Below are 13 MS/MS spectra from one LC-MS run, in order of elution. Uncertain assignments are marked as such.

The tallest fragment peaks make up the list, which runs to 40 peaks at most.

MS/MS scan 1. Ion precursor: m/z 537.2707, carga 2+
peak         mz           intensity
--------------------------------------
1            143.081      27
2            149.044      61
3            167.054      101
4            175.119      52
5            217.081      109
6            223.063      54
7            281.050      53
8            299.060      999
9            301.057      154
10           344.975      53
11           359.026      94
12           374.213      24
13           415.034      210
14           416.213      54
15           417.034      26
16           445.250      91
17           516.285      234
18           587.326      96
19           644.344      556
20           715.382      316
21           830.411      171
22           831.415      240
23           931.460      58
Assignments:
175.119 → y(1) +R
374.213 → y(3) +AQ
445.250 → y(4) +A
516.285 → y(5) +A
587.326 → y(6) +A
644.344 → y(7) +G
715.382 → y(8) +A
830.411 → y(9) +D
931.460 → y(10) +T
143.081 → b(2) +AA
217.081 → internal TD
Possible sequences:
  AATDAGAAAAQR (0.99)
Backbone bonds with an ion: 9 of 11 | Observed mass: 1072.527 Da

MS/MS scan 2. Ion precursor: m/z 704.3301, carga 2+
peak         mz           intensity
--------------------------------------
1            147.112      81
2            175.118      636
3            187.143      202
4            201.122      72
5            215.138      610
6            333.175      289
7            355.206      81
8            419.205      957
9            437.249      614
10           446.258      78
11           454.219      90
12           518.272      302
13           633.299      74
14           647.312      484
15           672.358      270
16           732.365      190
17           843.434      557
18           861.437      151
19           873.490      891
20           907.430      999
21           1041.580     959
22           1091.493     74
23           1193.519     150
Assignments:
175.118 → y(1) +R
419.205 → y(3) +PM(ox)
518.272 → y(4) +V
647.312 → y(5) +E
907.430 → y(7) +PY
454.219 → y(7)++
1193.519 → y(10) +GDN
215.138 → b(2) +IT
355.206 → y(3)-CH4SO
843.434 → y(7)-CH4SO
187.143 → a(2)
Possible sequences:
  ITGDNPYEVPM(ox)R (0.99)
Backbone bonds with an ion: 6 of 11 | Observed mass: 1406.646 Da

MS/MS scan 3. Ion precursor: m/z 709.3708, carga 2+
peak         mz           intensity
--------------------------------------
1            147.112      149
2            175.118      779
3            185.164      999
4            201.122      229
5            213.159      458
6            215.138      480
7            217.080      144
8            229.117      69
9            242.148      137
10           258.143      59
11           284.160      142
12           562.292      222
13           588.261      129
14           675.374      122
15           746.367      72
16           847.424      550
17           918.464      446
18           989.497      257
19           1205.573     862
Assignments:
175.118 → y(1) +R
562.292 → y(6)
675.374 → y(7) +L
847.424 → y(9) +GD
918.464 → y(10) +A
989.497 → y(11) +A
1205.573 → y(13) +DT
213.159 → b(2) +VI
185.164 → a(2)
201.122 → internal ID-CO
217.080 → internal DT
229.117 → internal ID
Possible sequences:
  VIDTAAGDLGTSAAR (0.99)
Backbone bonds with an ion: 7 of 14 | Observed mass: 1416.727 Da

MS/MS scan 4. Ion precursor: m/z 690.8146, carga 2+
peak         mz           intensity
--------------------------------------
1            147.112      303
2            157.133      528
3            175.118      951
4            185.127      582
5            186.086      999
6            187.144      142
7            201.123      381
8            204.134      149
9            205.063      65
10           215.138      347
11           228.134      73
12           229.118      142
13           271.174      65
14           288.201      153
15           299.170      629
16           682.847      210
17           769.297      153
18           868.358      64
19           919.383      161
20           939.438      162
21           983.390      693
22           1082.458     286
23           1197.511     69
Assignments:
175.118 → y(1) +R
769.297 → y(6)
868.358 → y(7) +V
983.390 → y(8) +D
1082.458 → y(9) +V
186.086 → b(2) +AN
299.170 → b(3) +I
271.174 → a(3)
228.134 → internal NI
Possible sequences:
  ANIVDVDAC(cam)M(ox)TR (0.99)
Backbone bonds with an ion: 6 of 11 | Observed mass: 1379.615 Da

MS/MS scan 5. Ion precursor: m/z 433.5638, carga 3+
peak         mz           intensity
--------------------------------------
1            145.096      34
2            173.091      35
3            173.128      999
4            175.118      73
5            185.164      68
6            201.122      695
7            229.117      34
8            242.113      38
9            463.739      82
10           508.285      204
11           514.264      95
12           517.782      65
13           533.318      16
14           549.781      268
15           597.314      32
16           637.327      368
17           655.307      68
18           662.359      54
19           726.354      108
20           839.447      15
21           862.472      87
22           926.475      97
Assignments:
597.314 → y(4)
726.354 → y(5) +E
839.447 → y(6) +L
926.475 → y(7) +S
463.739 → y(7)++
514.264 → y(8)++ +T
549.781 → y(9)++ +A
201.122 → b(2) +TV
533.318 → y(4)-CH4SO
662.359 → y(5)-CH4SO
862.472 → y(7)-CH4SO
517.782 → y(9)-CH4SO++
173.128 → a(2)
145.096 → internal AT-CO
173.091 → internal AT
Possible sequences:
  TVATSLEM(ox)FRK (0.99)
Backbone bonds with an ion: 6 of 10 | Observed mass: 1297.670 Da

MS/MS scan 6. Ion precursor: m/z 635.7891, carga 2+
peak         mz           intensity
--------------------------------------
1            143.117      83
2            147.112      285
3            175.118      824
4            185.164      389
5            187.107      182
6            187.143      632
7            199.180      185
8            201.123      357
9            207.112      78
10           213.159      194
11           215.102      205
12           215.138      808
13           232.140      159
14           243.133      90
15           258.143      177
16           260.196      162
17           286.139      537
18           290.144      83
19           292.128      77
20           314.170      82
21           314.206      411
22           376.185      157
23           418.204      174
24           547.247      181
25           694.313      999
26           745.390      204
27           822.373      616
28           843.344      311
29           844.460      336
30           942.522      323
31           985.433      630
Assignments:
175.118 → y(1) +R
232.140 → y(2) +G
418.204 → y(4) +GE
547.247 → y(5) +E
694.313 → y(6) +F
822.373 → y(7) +Q
985.433 → y(8) +Y
286.139 → b(3) +DGL
258.143 → a(3)
292.128 → internal YQ
Possible sequences:
  DGLYQFEGEGR (0.99)
Backbone bonds with an ion: 7 of 10 | Observed mass: 1269.564 Da

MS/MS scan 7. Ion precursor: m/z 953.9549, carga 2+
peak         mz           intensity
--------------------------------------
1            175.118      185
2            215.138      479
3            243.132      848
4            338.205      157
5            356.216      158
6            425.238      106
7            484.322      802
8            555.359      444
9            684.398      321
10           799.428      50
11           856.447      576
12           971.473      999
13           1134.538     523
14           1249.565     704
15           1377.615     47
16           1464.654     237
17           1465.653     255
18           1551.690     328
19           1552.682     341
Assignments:
175.118 → y(1) +R
484.322 → y(4) +PVI
555.359 → y(5) +A
684.398 → y(6) +E
799.428 → y(7) +D
856.447 → y(8) +G
971.473 → y(9) +D
1134.538 → y(10) +Y
1249.565 → y(11) +D
1377.615 → y(12) +Q
1464.654 → y(13) +S
1551.690 → y(14) +S
243.132 → b(2) +EL
356.216 → b(3) +L
338.205 → b(3)-H2O
425.238 → b(4)-H2O
215.138 → a(2)
1465.653 → y(13) iso1
1552.682 → y(14) iso1
Possible sequences:
  ELLSSQDYDGDEAPVIR (0.99)
Backbone bonds with an ion: 13 of 16 | Observed mass: 1905.895 Da

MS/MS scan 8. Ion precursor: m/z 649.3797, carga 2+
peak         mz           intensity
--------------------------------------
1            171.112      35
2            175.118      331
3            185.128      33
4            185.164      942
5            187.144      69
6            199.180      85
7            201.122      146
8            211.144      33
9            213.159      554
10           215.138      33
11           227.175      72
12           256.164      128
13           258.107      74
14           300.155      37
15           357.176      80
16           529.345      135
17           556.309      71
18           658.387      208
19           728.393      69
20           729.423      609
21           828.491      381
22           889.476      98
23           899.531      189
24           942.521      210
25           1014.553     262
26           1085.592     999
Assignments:
175.118 → y(1) +R
529.345 → y(5)
658.387 → y(6) +E
729.423 → y(7) +A
828.491 → y(8) +V
899.531 → y(9) +A
1014.553 → y(10) +D
1085.592 → y(11) +A
213.159 → b(2) +VI
185.164 → a(2)
171.112 → internal AV
185.128 → internal IA
199.180 → internal LL-CO
227.175 → internal LL
258.107 → internal ADA
300.155 → internal IAD
357.176 → internal ADAV
Possible sequences:
  VIADAVAEGLLAR (0.50)
  VIADAVAEGLIAR (0.50)
Observed mass: 1296.745 Da

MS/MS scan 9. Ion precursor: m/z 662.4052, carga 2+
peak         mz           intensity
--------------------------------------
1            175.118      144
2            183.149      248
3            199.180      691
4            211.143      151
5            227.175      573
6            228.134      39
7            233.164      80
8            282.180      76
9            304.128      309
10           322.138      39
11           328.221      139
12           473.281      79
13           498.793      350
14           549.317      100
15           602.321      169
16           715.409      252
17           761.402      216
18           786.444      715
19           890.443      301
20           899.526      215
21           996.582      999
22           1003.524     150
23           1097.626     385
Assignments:
175.118 → y(1) +R
473.281 → y(4) +QGL
602.321 → y(5) +E
715.409 → y(6) +I
786.444 → y(7) +A
899.526 → y(8) +I
996.582 → y(9) +P
498.793 → y(9)++
1097.626 → y(10) +T
549.317 → y(10)++
227.175 → b(2) +LI
328.221 → b(3) +T
199.180 → a(2)
183.149 → internal PI-CO
211.143 → internal PI
282.180 → internal PIA
Possible sequences:
  LITPIAIEQGLR (0.99)
Backbone bonds with an ion: 8 of 11 | Observed mass: 1322.796 Da

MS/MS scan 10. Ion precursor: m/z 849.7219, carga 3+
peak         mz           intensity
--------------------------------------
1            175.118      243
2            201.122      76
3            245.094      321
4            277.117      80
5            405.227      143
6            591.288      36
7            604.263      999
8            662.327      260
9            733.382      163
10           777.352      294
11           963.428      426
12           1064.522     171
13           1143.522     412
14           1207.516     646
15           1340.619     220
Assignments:
175.118 → y(1) +R
405.227 → y(3) +VM
591.288 → y(5) +AD
662.327 → y(6) +A
777.352 → y(7) +D
963.428 → y(8) +W
1207.516 → y(10) +PM(ox)
604.263 → y(10)++
733.382 → b(7)
1064.522 → b(10) +TTE
1340.619 → b(12) +FE
1143.522 → y(19)-H2O++
201.122 → internal VT
245.094 → internal PM(ox)
277.117 → internal EF
Possible sequences:
  TAAKDFVTTEFEPM(ox)WDAADVMR (0.90)
Backbone bonds with an ion: 9 of 21 | Observed mass: 2546.144 Da

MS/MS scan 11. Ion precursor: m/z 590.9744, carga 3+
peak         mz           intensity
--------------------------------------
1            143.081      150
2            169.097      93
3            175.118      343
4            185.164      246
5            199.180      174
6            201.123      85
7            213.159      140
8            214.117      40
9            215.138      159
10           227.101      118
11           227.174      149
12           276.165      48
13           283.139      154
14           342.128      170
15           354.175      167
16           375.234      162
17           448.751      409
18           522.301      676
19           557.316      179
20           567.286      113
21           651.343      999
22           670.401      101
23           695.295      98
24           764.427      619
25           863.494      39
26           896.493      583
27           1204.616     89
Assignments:
175.118 → y(1) +R
276.165 → y(2) +T
375.234 → y(3) +V
522.301 → y(4) +F
651.343 → y(5) +E
764.427 → y(6) +I
863.494 → y(7) +V
1204.616 → y(10) +PED
143.081 → b(2) +AA
214.117 → b(3) +A
567.286 → b(7)
169.097 → internal AP
185.164 → internal VI-CO
201.123 → internal VT
213.159 → internal VI
227.101 → internal PE
283.139 → internal PAN
342.128 → internal PED
354.175 → internal APAN
Possible sequences:
  AAAPANAPEDVIEFVTR (0.99)
Backbone bonds with an ion: 10 of 16 | Observed mass: 1769.901 Da

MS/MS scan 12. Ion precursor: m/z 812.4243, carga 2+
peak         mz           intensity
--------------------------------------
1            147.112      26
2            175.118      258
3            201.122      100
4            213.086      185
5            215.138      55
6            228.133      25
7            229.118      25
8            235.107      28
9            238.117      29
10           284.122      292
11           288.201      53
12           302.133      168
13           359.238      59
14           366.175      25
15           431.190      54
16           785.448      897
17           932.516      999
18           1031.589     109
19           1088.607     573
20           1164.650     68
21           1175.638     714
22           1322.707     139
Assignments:
175.118 → y(1) +R
288.201 → y(2) +L
359.238 → y(3) +A
785.448 → y(7)
932.516 → y(8) +F
1031.589 → y(9) +V
1088.607 → y(10) +G
1175.638 → y(11) +S
1322.707 → y(12) +F
302.133 → b(3) +ETA
213.086 → b(2)-H2O
284.122 → b(3)-H2O
431.190 → b(4)-H2O
201.122 → internal TV
229.118 → internal VE
235.107 → internal FS
Possible sequences:
  ETAFSGVFPTVEALR (0.99)
Backbone bonds with an ion: 9 of 14 | Observed mass: 1622.834 Da

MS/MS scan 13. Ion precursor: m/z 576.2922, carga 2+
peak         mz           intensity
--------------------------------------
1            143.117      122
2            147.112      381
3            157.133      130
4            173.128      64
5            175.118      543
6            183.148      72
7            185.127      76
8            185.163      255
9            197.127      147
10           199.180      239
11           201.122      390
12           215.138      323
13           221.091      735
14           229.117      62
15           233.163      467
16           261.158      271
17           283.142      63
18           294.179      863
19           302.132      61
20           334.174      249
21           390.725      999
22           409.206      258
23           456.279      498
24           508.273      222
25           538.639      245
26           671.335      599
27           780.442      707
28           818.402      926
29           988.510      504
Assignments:
147.112 → y(1) +K
294.179 → y(2) +F
409.206 → y(3) +D
508.273 → y(4) +V
671.335 → y(5) +Y
818.402 → y(6) +F
988.510 → y(8) +GL
221.091 → b(2) +YG
334.174 → b(3) +L
233.163 → internal LF-CO
261.158 → internal LF
Possible sequences:
  YGLFYVDFK (0.99)
Backbone bonds with an ion: 8 of 8 | Observed mass: 1150.570 Da

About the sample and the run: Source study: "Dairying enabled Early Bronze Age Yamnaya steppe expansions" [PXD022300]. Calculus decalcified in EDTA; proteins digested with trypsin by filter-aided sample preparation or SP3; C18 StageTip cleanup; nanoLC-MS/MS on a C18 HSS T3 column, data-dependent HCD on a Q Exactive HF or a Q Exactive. Conditions of this sample: organism: Homo sapiens; material: dental calculus (ancient). Enzyme used for proteolysis: trypsin. Analysis was carried out on Q Exactive HF.